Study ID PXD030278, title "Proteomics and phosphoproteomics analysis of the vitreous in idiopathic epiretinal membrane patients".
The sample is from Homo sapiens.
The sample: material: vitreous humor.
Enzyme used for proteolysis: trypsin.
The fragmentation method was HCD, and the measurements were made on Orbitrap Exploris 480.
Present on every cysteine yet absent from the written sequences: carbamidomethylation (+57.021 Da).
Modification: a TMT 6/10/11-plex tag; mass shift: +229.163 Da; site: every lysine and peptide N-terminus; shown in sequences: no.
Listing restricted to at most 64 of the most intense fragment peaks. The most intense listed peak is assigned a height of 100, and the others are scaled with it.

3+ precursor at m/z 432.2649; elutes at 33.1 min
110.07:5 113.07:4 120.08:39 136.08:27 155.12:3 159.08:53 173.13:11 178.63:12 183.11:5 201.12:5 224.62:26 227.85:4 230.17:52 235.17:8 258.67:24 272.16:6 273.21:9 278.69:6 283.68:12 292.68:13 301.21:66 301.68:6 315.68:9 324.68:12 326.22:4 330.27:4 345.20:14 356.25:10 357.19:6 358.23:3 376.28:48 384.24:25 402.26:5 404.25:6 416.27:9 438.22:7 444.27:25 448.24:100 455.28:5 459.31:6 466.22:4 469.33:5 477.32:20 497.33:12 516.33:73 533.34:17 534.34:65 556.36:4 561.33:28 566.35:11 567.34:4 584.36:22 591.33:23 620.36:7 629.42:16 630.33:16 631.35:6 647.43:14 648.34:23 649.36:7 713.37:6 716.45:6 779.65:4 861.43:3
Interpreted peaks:
376.28 y1 +K
477.32 y2 +T
534.34 y3 +G
647.43 y4 +L
301.21 b1 +A
448.24 b2 +M[Oxidation]
561.33 b3 +L
459.31 y2-H2O
516.33 y3-H2O
258.67 y3-H2O²⁺
629.42 y4-H2O
716.45 y5-H2O
384.24 b2-CH4SO
497.33 b3-CH4SO
584.36 b4-CH4SO
273.21 a1
159.08 internal GT
173.13 internal LS-CO
183.11 internal LS-H2O
201.12 internal LS
272.16 internal LGT
230.17 intact tag
Peptide matches:
- AM[Oxidation]LSLGTK (very high, 99%)
Calculated monoisotopic mass: 1293.7732 Da; Explained intensity: 61%; Backbone bonds with an ion: 7 of 7; Measured neutral mass: 1293.773 Da; Order not fixed by the main ion series: none